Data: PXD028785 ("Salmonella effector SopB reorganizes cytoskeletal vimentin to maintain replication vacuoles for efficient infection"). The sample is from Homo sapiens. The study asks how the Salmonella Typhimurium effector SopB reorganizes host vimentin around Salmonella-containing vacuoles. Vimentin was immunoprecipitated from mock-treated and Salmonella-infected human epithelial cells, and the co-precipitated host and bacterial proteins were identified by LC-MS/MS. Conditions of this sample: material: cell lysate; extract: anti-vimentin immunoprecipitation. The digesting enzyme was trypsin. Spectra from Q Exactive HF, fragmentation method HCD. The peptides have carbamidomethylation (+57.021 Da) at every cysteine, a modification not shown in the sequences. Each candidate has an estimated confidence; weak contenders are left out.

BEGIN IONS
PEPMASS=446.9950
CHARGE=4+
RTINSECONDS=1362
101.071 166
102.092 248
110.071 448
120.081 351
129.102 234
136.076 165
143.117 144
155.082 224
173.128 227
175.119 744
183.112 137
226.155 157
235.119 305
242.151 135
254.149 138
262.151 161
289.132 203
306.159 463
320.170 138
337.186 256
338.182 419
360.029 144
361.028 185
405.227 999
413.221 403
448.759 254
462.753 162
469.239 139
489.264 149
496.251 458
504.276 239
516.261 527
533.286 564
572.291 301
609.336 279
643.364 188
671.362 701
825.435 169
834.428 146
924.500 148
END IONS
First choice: SLHPHVPGVTNLQVMR
P(correct): 99%
Modifications: none
Theoretical neutral mass: 1783.9516 Da
Backbone bonds with an ion: 9 of 15
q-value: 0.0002
Protein: Plectin (PLEC, Q15149)
Neutral mass: 1783.951 Da
Fragment matches: 101.071 = imm Q, 110.071 = imm H, 155.082 = internal PG, 173.128 = a_2, 175.119 = y_1, 183.112 = b_2-H2O, 235.119 = internal HP, 242.151 = internal LQ, 254.149 = internal VPG, 289.132 = y_2-NH3, 306.159 = y_2, 320.170 = b_3-H2O, 338.182 = b_3, 405.227 = y_3, 413.221 = b_8^2, 462.753 = b_9^2, 469.239 = internal PGVTN, 504.276 = b_10-H2O^2, 516.261 = y_4-NH3, 533.286 = y_4, 572.291 = b_5, 643.364 = a_6, 671.362 = b_6, 825.435 = b_8, 924.500 = b_9